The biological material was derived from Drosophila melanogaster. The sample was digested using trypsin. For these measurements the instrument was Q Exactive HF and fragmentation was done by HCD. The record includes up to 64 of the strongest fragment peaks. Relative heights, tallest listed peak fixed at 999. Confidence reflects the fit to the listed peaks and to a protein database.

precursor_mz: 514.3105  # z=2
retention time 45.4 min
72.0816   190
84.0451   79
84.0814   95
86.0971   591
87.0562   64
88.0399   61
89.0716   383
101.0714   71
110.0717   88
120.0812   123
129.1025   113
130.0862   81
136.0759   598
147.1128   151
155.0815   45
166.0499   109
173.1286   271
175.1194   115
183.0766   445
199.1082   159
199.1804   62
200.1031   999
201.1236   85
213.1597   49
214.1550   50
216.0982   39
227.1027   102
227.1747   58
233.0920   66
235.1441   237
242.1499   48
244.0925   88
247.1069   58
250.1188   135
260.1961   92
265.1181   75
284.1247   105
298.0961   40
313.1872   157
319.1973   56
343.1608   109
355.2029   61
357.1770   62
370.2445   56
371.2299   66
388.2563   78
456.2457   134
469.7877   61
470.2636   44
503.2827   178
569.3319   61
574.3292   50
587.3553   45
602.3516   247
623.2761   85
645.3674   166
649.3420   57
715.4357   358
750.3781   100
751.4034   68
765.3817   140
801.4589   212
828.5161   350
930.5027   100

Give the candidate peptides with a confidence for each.
  AQILVDQIK, probability 0.99

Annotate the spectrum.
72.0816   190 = imm V
84.0451   79 = imm Q-NH3
84.0814   95 = imm K-NH3
86.0971   591 = imm L/I
87.0562   64 = ?
88.0399   61 = imm D
89.0716   383 = ?
101.0714   71 = imm Q
110.0717   88 = ?
120.0812   123 = ?
129.1025   113 = y1-H2O
130.0862   81 = y1-NH3
136.0759   598 = ?
147.1128   151 = y1
155.0815   45 = ?
166.0499   109 = ?
173.1286   271 = ?
175.1194   115 = ?
183.0766   445 = b2-NH3
199.1082   159 = ?
199.1804   62 = int. IL-CO
200.1031   999 = b2
201.1236   85 = ?
213.1597   49 = int. LV
214.1550   50 = int. QI-CO
216.0982   39 = int. DQ-CO
227.1027   102 = ?
227.1747   58 = int. IL
233.0920   66 = ?
235.1441   237 = ?
242.1499   48 = int. QI
244.0925   88 = int. DQ
247.1069   58 = ?
250.1188   135 = ?
260.1961   92 = y2
265.1181   75 = ?
284.1247   105 = ?
298.0961   40 = ?
313.1872   157 = b3
319.1973   56 = ?
343.1608   109 = int. VDQ
355.2029   61 = ?
357.1770   62 = int. DQI
370.2445   56 = y3-H2O
371.2299   66 = y3-NH3
388.2563   78 = y3
456.2457   134 = int. LVDQ
469.7877   61 = y8-H2O++
470.2636   44 = ?
503.2827   178 = y4
569.3319   61 = ?
574.3292   50 = ?
587.3553   45 = ?
602.3516   247 = y5
623.2761   85 = ?
645.3674   166 = ?
649.3420   57 = ?
715.4357   358 = y6
750.3781   100 = ?
751.4034   68 = b7-NH3
765.3817   140 = ?
801.4589   212 = ?
828.5161   350 = y7
930.5027   100 = ?

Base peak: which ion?
Peak at m/z 200.1031, assigned b2: the first 2 residues (AQ), charge 1+.

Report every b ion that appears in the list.
b2 and b3.